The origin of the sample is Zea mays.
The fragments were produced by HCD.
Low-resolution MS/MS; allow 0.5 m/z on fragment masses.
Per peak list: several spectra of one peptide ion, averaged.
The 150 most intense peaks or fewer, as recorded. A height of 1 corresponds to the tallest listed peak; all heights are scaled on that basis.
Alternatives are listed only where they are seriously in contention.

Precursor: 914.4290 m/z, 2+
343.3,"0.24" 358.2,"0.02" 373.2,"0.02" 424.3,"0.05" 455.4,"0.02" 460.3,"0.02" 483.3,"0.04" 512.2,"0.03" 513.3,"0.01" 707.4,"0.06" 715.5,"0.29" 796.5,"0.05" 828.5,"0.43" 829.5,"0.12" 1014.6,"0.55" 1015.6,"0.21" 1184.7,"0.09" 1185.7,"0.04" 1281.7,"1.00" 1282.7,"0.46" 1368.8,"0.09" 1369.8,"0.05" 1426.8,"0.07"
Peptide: EEGSGSPVAWLDEQPAR
Chance of being right: 0.90
Alternatives: none in contention
Elemental formula: C78H118N22O29
Theoretical neutral mass: 1826.8435 Da
Share of listed intensity explained: 92%
Bonds covered: 7 of 16
Stretches of unproven order: E1-G5, V8-A9, D12-Q14, P15-R17
Peak assignments: 1281.7: y11; 1014.6: y8; 1282.7: y11 13C; 828.5: y7; 715.5: y6; 343.3: y3; 1015.6: y8 13C; 829.5: y7 13C; 1368.8: y12; 1184.7: y10; 796.5: b9-H2O; 1369.8: y12 13C; 1185.7: y10 13C; 460.3: b5